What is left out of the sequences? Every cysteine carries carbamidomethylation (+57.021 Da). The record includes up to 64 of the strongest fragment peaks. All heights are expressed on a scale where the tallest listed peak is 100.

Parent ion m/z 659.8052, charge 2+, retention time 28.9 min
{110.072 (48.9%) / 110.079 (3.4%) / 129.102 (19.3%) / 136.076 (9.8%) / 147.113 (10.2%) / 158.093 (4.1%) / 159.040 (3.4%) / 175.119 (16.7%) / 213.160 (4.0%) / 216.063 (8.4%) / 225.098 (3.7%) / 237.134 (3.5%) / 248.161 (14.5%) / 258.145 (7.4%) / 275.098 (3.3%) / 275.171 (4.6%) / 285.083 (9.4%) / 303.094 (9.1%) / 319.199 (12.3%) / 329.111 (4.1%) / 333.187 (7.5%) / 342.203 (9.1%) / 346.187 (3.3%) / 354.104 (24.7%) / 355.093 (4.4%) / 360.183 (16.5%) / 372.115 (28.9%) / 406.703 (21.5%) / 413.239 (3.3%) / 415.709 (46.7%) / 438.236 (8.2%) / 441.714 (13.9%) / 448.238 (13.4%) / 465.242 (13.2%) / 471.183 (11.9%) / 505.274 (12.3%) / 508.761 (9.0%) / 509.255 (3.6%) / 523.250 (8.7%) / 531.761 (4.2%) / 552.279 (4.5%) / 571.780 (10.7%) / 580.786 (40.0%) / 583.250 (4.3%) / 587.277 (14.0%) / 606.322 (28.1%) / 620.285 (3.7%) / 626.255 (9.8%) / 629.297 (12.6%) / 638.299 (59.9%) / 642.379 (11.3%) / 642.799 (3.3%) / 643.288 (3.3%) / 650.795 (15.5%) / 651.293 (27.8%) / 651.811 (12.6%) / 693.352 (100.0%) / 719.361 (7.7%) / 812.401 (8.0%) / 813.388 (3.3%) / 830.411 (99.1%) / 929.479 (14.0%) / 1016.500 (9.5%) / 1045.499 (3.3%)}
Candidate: [Carbamyl]-DGSSVHSTTASAR
Est. probability: 0.99
Other contenders: n/a
Error: +3.7 ppm | Intensity explained: 64% | Bonds covered: 10 of 12 | From protein: Probable E3 ubiquitin-protein ligase IRF2BPL (IRF2BPL, Q9H1B7) | Neutral mass: 1317.596 Da
Marked peaks:
693.352 y7
830.411 y8
110.072 imm(H)
415.709 y8^2+
580.786 y12^2+
372.115 b4-18
606.322 y6
651.293 precursor-17^2+
406.703 y8-18^2+
175.119 y1
650.795 precursor-18^2+
929.479 y9
465.242 y9^2+
505.274 y5
471.183 b5-18
571.780 y12-18^2+
626.255 b6
285.083 b3-18
303.094 b3
508.761 y10^2+
216.063 b2
812.401 y8-18
333.187 y3
552.279 y11^2+
158.093 y1-17
225.098 internal HS
237.134 internal VH
159.040 b1
275.098 a3
813.388 y8-17

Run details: Organism: Homo sapiens. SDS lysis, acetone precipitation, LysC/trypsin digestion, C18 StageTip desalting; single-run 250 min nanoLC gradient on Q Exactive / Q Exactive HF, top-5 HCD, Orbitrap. Conditions of this sample: material: cell line; strain: SNU119. Digestion protease: trypsin. The data were collected using HCD fragmentation.